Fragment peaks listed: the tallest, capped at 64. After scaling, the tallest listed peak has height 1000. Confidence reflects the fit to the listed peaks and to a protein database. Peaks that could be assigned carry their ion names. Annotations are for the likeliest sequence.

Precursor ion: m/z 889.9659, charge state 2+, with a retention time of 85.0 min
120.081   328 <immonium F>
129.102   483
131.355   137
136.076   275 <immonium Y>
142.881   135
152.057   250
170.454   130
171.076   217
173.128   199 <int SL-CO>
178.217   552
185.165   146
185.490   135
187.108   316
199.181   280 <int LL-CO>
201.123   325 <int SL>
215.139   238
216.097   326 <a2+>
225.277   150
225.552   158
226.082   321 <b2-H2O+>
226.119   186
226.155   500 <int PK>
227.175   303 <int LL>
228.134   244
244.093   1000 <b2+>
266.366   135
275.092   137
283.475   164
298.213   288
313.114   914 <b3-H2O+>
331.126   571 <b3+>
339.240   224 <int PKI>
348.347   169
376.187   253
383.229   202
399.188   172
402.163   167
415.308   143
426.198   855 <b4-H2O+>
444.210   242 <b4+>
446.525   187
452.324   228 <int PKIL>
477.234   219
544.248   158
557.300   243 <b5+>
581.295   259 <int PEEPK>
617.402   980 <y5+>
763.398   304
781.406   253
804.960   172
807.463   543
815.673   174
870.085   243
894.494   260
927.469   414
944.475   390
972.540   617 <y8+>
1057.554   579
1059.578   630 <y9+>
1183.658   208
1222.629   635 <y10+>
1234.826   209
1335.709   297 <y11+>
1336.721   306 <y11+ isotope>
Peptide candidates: {"NESLLYSPEEPKILF": 0.99}
PTMs: none
Calculated monoisotopic mass: 1777.9138 Da
Mass error: +1.9 ppm
Explained intensity: 53%
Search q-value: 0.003
From protein: NAD kinase 2, mitochondrial (NADK2, Q4G0N4)
Location: 361-375
Order taken from the database: N1-E2, P8-E10, P11-F15

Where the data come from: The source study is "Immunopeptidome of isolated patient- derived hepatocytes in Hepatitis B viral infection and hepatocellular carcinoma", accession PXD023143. Sample from Homo sapiens. The sample: extract: HLA-I bound peptides (immunoprecipitation). Digestion protocol: none (no protease). Data were collected with HCD fragmentation on Orbitrap Fusion Lumos.